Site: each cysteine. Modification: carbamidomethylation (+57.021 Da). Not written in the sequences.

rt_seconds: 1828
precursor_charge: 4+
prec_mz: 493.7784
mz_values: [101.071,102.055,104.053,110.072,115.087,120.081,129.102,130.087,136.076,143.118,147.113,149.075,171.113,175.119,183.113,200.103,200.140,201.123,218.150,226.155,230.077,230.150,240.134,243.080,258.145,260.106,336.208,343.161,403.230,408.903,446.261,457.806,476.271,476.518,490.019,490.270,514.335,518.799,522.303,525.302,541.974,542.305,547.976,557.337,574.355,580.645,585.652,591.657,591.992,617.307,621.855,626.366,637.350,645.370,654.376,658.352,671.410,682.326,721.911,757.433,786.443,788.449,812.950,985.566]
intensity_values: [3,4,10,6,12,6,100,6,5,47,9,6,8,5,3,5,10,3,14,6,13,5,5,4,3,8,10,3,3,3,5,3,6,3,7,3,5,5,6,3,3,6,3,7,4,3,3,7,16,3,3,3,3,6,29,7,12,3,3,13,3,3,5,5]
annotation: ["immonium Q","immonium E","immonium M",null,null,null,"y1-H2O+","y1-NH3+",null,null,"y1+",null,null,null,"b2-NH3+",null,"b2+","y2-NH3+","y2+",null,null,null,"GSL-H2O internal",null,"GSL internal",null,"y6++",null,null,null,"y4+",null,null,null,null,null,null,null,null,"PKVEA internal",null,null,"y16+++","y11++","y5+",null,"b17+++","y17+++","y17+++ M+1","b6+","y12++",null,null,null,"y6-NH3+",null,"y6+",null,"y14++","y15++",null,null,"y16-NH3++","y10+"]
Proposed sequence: AKMQASIEKGGSLPKVEAK (99%)
Mods: none
Chemical formula: C85H150N24O27S
Theoretical neutral mass: 1971.0823 Da
Error: +1.1 ppm
Matched intensity: 57%
Protein match: Nucleophosmin (NPM1, P06748)
Protein positions: 249-267
Taxon: Homo sapiens

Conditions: Organism: Homo sapiens. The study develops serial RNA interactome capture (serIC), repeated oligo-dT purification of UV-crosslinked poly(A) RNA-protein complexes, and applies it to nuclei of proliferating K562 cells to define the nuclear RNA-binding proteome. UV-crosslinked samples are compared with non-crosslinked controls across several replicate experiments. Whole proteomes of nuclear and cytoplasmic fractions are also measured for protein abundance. Sample conditions: strain: K562; material: nuclear fraction; extract: total protein; method: nanoLC-MS/MS Q Exactive Plus, data-dependent; fraction: unfractionated. Enzymatic digestion was performed using trypsin. Which fragmentation method? HCD.